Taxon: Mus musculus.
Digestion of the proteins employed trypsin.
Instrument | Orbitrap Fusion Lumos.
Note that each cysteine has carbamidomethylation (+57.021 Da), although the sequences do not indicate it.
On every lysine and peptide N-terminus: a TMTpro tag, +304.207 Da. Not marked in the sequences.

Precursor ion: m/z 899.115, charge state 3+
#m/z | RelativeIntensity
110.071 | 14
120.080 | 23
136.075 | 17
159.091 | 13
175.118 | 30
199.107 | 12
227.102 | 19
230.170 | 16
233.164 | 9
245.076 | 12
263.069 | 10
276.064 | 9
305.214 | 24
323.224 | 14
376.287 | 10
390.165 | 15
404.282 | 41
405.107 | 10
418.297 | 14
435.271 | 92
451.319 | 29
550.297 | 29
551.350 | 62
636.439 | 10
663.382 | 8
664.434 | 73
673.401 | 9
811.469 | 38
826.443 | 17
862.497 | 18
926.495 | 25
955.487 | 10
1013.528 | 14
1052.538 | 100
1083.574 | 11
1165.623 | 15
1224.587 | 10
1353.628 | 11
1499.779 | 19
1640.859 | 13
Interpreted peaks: 175.118 y1; 435.271 y3; 550.297 y4; 663.382 y5; 826.443 y6; 955.487 y7; 1052.538 y8; 1165.623 y9; 404.282 b1; 551.350 b2; 664.434 b3; 811.469 b4; 926.495 b5; 1013.528 b6; 862.497 b5-CH4SO; 1224.587 b8-CH4SO; 1353.628 b9-CH4SO; 376.287 a1; 636.439 a3; 199.107 PE-CO internal; 227.102 PE internal; 245.076 DE internal; 263.069 M[Oxidation]D internal; 276.064 CD internal; 390.165 PEY internal; 405.107 CDE internal; 120.080 immonium F; 136.075 immonium Y; 305.214 intact tag
Putative IDs:
- VFIM[Oxidation]DSCDELIPEYLN[Deamidated]FIR: 0.99
Mods: oxidation on M4 and deamidation on N16; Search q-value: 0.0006; Observed mass: 2694.323 Da